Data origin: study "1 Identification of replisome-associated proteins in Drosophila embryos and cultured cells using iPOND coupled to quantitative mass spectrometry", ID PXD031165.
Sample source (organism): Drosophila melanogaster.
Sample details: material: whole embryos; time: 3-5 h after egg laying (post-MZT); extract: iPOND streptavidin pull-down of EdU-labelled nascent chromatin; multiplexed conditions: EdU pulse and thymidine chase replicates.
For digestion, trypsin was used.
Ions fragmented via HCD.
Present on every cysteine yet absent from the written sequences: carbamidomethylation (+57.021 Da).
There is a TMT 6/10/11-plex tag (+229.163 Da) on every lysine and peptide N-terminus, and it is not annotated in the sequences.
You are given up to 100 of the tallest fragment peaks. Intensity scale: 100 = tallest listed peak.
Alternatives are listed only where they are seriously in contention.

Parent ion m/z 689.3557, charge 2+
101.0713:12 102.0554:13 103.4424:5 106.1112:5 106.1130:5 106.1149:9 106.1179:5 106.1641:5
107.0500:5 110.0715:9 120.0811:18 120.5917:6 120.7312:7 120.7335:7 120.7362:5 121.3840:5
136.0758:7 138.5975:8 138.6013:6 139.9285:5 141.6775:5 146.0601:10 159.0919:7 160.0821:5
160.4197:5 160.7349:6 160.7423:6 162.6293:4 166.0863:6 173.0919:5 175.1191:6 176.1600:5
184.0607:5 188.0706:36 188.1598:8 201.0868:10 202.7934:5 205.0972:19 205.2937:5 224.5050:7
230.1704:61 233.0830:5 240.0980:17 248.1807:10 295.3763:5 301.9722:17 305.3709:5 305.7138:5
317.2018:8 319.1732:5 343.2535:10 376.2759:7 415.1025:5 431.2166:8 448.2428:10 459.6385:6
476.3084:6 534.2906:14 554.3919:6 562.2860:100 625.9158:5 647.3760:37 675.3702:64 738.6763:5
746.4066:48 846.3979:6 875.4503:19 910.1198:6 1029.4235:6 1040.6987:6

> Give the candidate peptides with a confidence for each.
  SMNLAEQAVW | 99%

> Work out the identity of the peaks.
101.0713	Imm-Q
102.0554	Imm-E
159.0919	Imm-W
205.0972	y1
230.1704	whole tag
317.2018	b1
448.2428	b2
534.2906	a3
562.2860	b3
647.3760	a4
675.3702	b4
746.4066	b5
875.4503	b6

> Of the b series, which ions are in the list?
b1, b2, b3, b4, b5 and b6.

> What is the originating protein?
Importin subunit alpha (Pen, P52295), residues 168 to 177.

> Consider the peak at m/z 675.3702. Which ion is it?
Identity of m/z 675.3702: b4 - the first 4 residues (SMNL), charge 1+.

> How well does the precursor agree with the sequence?
Compared with the calculated m/z (689.3553), the error amounts to +0.5 ppm.